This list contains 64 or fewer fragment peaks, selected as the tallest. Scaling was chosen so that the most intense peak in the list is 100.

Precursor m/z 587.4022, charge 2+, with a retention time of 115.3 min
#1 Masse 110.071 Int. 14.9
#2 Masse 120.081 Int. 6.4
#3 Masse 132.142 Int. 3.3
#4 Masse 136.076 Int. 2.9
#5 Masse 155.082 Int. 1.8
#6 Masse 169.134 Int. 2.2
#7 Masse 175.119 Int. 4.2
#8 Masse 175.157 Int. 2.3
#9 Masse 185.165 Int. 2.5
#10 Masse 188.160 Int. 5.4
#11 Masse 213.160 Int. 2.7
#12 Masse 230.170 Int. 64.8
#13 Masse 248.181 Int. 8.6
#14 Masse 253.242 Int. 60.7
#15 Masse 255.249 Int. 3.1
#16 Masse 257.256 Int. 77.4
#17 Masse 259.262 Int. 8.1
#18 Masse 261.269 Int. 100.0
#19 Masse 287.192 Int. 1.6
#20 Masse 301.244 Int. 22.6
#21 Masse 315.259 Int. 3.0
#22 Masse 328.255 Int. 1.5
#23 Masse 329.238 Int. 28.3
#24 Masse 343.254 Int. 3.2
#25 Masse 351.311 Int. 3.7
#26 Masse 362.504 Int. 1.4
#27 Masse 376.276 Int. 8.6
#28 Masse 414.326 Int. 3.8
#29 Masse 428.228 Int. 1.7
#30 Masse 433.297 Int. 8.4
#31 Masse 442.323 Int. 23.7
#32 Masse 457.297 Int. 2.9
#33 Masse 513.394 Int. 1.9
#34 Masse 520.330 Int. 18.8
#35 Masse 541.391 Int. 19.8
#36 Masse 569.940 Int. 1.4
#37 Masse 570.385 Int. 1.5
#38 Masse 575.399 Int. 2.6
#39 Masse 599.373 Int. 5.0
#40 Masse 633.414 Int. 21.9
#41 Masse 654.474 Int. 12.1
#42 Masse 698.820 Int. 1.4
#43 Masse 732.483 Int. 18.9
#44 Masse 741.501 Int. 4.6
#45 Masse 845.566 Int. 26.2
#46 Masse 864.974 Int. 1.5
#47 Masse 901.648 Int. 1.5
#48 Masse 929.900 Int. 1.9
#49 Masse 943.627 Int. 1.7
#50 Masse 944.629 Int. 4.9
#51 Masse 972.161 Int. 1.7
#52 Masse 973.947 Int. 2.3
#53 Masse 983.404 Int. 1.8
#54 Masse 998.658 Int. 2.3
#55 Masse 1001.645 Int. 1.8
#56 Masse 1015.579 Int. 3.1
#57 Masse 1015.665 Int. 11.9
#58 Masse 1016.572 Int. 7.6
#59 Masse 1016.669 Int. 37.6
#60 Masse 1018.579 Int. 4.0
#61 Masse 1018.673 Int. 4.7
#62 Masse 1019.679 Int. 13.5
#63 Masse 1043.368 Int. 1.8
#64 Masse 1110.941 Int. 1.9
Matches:
1) (+229.16)-VLVLSGK(+229.16) (probable)
2) (+229.16)-VIVLSGK(+229.16) (unlikely)
These differ only by I and L, which have the same mass.
PTMs: a TMT 6/10/11-plex tag on the N-terminus and a TMT 6/10/11-plex tag on K7 | Calculated monoisotopic mass: 1172.7898 Da | Precursor mass error: +0.0 ppm | Residues whose order the peaks leave open: none
Fragment annotation for the first candidate: 376.276 [y1], 433.297 [y2], 520.330 [y3], 633.414 [y4], 732.483 [y5], 845.566 [y6], 329.238 [b1], 442.323 [b2], 541.391 [b3], 654.474 [b4], 741.501 [b5], 301.244 [a1], 414.326 [a2], 513.394 [a3], 230.170 [cleaved tag]

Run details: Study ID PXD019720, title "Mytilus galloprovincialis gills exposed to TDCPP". Species of origin: Mytilus galloprovincialis. Protein digestion was performed with trypsin. Note that the instrument was LTQ Orbitrap Elite.